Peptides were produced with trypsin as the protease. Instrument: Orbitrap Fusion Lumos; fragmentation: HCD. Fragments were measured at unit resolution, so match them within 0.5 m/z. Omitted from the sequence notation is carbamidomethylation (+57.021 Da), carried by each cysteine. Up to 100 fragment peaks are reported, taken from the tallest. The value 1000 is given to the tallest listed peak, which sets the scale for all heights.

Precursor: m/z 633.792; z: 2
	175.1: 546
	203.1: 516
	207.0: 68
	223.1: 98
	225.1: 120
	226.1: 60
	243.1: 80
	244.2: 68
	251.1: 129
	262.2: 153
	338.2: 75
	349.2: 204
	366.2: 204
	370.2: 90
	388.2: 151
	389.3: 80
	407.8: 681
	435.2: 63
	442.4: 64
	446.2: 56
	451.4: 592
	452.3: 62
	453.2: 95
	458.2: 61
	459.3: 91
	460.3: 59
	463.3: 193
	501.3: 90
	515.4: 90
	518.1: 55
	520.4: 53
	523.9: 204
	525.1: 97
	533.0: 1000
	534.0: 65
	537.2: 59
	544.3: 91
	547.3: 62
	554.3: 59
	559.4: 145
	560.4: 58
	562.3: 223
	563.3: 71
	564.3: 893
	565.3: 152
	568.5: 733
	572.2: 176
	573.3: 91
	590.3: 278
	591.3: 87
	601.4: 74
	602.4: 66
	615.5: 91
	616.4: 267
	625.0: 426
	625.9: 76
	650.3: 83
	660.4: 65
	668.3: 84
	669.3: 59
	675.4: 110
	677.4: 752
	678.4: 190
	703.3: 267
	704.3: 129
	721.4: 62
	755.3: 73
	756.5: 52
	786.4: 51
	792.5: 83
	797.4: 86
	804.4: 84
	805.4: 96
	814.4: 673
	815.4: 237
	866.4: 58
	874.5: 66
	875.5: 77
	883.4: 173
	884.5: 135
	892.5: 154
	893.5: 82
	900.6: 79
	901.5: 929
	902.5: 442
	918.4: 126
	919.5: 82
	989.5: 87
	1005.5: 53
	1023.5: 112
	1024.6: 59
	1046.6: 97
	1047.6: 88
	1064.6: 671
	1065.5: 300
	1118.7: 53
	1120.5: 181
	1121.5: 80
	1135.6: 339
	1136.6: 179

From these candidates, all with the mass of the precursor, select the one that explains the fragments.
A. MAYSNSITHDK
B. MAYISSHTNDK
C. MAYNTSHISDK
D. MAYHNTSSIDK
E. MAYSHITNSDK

E.

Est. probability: 99%
Fragment matches: 175.1 (a2) | 203.1 (b2) | 262.2 (y2) | 338.2 (a3) | 349.2 (y3) | 366.2 (b3) | 407.8 (y7++) | 435.2 (b4-H2O) | 446.2 (y4-NH3) | 451.4 (y8++) | 453.2 (b4) | 463.3 (y4) | 533.0 (y9++) | 547.3 (y5-NH3) | 564.3 (y5) | 565.3 (y5 M+1) | 568.5 (y10++) | 572.2 (b5-H2O) | 590.3 (b5) | 591.3 (b5 M+1) | 625.0 (prec-H2O++) | 660.4 (y6-NH3) | 675.4 (a6) | 677.4 (y6) | 678.4 (y6 M+1) | 703.3 (b6) | 704.3 (b6 M+1) | 786.4 (b7-H2O) | 797.4 (y7-NH3) | 804.4 (b7) | 814.4 (y7) | 815.4 (y7 M+1) | 883.4 (y8-H2O) | 900.6 (b8-H2O) | 901.5 (y8) | 902.5 (y8 M+1) | 918.4 (b8) | 919.5 (b8 M+1) | 1005.5 (b9) | 1064.6 (y9) | 1065.5 (y9 M+1) | 1120.5 (b10) | 1121.5 (b10 M+1) | 1135.6 (y10) | 1136.6 (y10 M+1)